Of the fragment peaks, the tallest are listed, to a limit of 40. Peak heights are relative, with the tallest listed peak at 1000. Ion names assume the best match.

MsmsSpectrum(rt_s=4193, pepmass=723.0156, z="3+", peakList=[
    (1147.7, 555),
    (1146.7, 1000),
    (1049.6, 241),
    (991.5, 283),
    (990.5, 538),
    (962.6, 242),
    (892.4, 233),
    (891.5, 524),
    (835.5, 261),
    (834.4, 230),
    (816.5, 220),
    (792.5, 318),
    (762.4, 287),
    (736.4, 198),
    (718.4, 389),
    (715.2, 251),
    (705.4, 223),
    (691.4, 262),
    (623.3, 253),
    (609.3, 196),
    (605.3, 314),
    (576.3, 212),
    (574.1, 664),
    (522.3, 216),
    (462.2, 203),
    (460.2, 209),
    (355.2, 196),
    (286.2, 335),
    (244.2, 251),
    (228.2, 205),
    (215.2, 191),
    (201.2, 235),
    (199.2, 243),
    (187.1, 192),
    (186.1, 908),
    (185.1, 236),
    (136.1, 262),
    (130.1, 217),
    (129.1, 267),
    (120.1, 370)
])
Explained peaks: {"immonium Y": 136.1, "b4": 522.3, "y4": 576.3, "b5-H2O": 605.3, "y10++": 609.3, "b5": 623.3, "y5": 691.4, "b6-H2O": 718.4, "b6": 736.4, "y6": 762.4, "b7": 835.5, "y7": 891.5, "y7 isotope": 892.4, "y8": 990.5, "y8 isotope": 991.5}
Likeliest peptide: [Carbamidomethyl]-YSDVTLVDQVVEADSQWR
How sure: 0.60
Runners-up: YSD[Carbamidomethyl]VTLVDQVVEADSQWR (0.05)
The peaks do not settle the modification site.

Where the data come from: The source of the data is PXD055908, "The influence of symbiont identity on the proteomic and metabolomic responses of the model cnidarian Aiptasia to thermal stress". The sample was prepared from Exaiptasia diaphana. Sample details: material: host tissue fraction (symbionts removed). Enzymatic digestion was performed using trypsin. Spectra from Orbitrap Fusion Lumos, fragmentation method HCD. Expect fragment mass errors of up to 0.5 m/z.